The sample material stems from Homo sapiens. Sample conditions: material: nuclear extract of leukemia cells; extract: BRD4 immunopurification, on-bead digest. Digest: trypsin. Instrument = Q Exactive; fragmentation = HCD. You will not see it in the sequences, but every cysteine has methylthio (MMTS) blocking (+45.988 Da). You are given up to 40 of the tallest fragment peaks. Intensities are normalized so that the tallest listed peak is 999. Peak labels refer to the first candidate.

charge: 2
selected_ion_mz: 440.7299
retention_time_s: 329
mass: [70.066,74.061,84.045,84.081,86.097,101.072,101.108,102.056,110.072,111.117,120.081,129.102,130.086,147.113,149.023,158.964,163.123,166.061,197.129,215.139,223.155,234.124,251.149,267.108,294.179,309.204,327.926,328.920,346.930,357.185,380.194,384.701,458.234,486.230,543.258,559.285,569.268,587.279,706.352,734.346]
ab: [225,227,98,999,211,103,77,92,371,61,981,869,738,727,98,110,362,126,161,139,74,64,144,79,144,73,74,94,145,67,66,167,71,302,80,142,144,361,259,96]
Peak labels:
y(1) +K	147.113
y(2) +F	294.179
b(3) +REA	357.185
b(4) +E	486.230
b(5) +T	587.279
b(6) +F	734.346
y(1)-18	129.102
y(1)-17	130.086
b(5)-18	569.268
a(4)	458.234
a(5)	559.285
a(6)	706.352
immonium T	74.061
immonium E-18	84.045
immonium K-17	84.081
immonium K	101.108
immonium E	102.056
immonium F	120.081
Possible sequences:
- REAETFK: 98%
Mods: none; Theoretical neutral mass: 879.4450 Da; Share of listed intensity explained: 68%; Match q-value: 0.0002; Species: Homo sapiens; Residues whose order the peaks leave open: R1-A3